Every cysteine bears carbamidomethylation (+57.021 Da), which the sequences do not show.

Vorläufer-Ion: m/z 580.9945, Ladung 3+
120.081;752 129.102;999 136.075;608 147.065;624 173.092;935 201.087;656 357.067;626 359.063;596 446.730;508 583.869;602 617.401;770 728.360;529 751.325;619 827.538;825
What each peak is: y5 (617.401) | y7 +PL (827.538) | y11^2 (583.869) | b2 +AE (201.087) | y1-H2O (129.102) | a2 (173.092) | imm(F) (120.081)
Leading candidate: AEM(ox)NIGPGKPLPLFLK, 90%
Chemical formula: C81H133N19O21S; Theoretical neutral mass: 1739.9644 Da; Mass error: -1.6 ppm; Intensity explained: 57%; Cleavages seen: 4 of 15; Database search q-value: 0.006; Neutral mass: 1739.962 Da; Order not fixed by the main ion series: A1-E2, M3-I5, G6-K9, P10-L11, P12-K16

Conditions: Protein digestion was performed with trypsin. What were the spectra measured on? Orbitrap Astral.